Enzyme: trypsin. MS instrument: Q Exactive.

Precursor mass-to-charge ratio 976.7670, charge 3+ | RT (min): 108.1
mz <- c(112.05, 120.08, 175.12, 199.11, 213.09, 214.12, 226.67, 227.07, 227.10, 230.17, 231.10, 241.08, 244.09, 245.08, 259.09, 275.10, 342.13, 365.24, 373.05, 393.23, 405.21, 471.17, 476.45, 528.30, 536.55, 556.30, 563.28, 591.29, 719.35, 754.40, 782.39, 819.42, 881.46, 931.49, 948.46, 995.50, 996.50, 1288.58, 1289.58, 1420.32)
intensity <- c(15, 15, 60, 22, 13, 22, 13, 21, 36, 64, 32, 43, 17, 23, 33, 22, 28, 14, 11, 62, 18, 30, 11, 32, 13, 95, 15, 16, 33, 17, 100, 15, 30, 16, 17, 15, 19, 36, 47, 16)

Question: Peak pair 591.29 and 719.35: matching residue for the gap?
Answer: The difference is 128.06, which corresponds to glutamine (Q), residue mass 128.06.

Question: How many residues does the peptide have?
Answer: It has 21 residues.

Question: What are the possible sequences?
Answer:
  (+229.16)-YYPEVNEEEEEPEDEVQWTER (confidence 99%)

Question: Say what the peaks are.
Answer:
y1	175.12
internal PE-CO	199.11
internal TE-H2O	213.09
internal VN	214.12
internal ED-H2O	227.07
internal PE	227.10
whole tag	230.17
internal TE	231.10
internal EE-H2O	241.08
internal NE	244.09
internal ED	245.08
internal EE	259.09
internal PED	342.13
a1	365.24
b1	393.23
y3	405.21
internal EPED	471.17
a2	528.30
b2	556.30
y4	591.29
y5	719.35
a4	754.40
b4	782.39
b5	881.46
b6	995.50
b6 isotope	996.50
y10	1288.58
y10 isotope	1289.58

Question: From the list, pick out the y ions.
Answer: y1, y3, y4, y5 and y10.

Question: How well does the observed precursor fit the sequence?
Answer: Calculated m/z 976.7681 implies an error of -1.1 ppm.

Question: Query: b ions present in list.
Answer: b1, b2, b4, b5 and b6.